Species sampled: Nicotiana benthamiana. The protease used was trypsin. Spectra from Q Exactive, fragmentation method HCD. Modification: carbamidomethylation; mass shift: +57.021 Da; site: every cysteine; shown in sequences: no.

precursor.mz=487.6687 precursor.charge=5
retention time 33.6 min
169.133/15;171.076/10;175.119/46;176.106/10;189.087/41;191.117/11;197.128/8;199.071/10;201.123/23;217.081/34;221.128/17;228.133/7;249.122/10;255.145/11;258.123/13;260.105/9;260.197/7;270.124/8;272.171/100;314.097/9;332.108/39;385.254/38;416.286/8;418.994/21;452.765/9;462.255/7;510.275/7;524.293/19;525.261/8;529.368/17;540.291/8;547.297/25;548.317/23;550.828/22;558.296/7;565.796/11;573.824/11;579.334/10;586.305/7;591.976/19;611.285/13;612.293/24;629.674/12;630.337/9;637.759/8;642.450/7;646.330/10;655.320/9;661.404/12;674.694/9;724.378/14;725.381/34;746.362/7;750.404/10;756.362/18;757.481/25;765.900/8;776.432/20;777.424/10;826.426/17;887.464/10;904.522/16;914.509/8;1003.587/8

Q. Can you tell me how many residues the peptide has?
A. Length: 21 residues.

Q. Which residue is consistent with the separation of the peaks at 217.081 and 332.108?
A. The residue mass of aspartate (D) is 115.027, which matches the gap of 115.027.

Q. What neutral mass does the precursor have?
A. It comes to 2433.307 Da, via (m/z − 1.00728) × 5.

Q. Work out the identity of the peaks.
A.
- 175.12: y1
- 272.17: y2
- 385.25: y3
- 548.32: y4
- 661.40: y5
- 776.43: y6
- 904.52: y7
- 452.77: y7++
- 1003.59: y8
- 550.83: y9++
- 579.33: y10++
- 217.08: b2
- 332.11: b3
- 565.80: b10++
- 765.90: b14++
- 887.46: b16++
- 591.98: b16+++
- 629.67: b17+++
- 255.15: y2-NH3
- 199.07: b2-H2O
- 314.10: b3-H2O
- 189.09: a2
- 169.13: internal-PV-CO
- 197.13: internal-PV

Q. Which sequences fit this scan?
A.
- SEDLKKPFGQFGPVKDIYLPR	confident

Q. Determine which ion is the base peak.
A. The ion y2 accounts for m/z 272.171: the last 2 residues (PR), charge 1+.